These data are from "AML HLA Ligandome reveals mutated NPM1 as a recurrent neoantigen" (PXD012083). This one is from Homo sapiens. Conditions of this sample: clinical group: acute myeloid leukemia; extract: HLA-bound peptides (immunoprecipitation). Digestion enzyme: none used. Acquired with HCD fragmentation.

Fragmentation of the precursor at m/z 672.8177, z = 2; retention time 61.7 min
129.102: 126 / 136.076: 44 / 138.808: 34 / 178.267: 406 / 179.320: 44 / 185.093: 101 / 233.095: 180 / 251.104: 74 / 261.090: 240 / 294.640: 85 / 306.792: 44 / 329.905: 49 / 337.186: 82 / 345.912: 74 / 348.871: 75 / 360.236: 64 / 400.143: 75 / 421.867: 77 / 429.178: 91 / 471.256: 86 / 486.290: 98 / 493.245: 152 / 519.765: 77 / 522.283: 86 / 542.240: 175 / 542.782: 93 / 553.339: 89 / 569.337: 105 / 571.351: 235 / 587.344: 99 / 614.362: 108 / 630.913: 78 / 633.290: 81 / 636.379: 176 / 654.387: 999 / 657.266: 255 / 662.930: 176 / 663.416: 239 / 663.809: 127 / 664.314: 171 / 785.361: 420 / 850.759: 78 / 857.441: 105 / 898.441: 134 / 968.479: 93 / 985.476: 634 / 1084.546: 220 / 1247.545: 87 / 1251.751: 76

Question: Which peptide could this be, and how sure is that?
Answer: {"EMVSLKDYCTR": "high"}

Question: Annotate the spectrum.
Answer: 542.24 is y4 | 657.27 is y5 +D | 785.36 is y6 +K | 898.44 is y7 +L | 985.48 is y8 +S | 493.25 is y8²⁺ | 1084.55 is y9 +V | 542.78 is y9²⁺ | 261.09 is b2 +EM | 429.18 is b4-H2O | 233.10 is a2 | 663.81 is p-H2O²⁺ | 136.08 is Imm-Y | 664.31 is p-H2O²⁺ iso1

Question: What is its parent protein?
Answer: Heat shock protein HSP 90-alpha (HSP90AA1, P07900), residues 473 to 483.